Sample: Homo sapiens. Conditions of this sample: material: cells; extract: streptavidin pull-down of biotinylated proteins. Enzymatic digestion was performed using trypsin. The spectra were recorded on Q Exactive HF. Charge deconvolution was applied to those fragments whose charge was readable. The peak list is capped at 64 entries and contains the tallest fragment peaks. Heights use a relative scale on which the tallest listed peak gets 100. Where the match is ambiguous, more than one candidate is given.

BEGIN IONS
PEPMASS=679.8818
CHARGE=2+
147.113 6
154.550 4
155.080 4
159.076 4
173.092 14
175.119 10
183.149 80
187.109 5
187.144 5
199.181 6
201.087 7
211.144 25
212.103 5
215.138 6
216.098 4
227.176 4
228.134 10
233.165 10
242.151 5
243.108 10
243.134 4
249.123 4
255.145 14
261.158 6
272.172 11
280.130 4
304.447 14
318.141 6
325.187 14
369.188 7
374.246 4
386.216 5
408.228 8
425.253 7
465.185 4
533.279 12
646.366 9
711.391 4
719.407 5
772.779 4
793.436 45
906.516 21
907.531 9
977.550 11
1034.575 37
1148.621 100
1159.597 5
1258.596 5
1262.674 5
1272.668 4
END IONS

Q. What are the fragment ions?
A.
175.119	y1 +R
272.172	y2 +P
386.216	y3 +N
533.279	y4 +F
646.366	y5 +I
793.436	y6 +F
906.516	y7 +I
977.550	y8 +A
1034.575	y9 +G
1148.621	y10 +N
211.144	b2 +PI
325.187	b3 +N
255.145	y2-NH3
369.188	y3-NH3
183.149	a2
212.103	NP internal
228.134	IN internal
233.165	IF-CO internal
242.151	GAI internal
243.108	NGA internal
261.158	IF internal
374.246	IFI internal
408.228	FIF internal

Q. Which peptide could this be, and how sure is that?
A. PINGAIFIFNPR (prob. 99%)

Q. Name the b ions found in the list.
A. b2 and b3.

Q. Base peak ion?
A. mz=1148.621; ion=y10; description=the last 10 residues (NGAIFIFNPR), charge 1+

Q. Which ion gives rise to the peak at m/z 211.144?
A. The ion observed at m/z 211.144 is b2. It represents the first 2 residues (PI), charge 1+.

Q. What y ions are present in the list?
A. y1, y2, y3, y4, y5, y6, y7, y8, y9 and y10.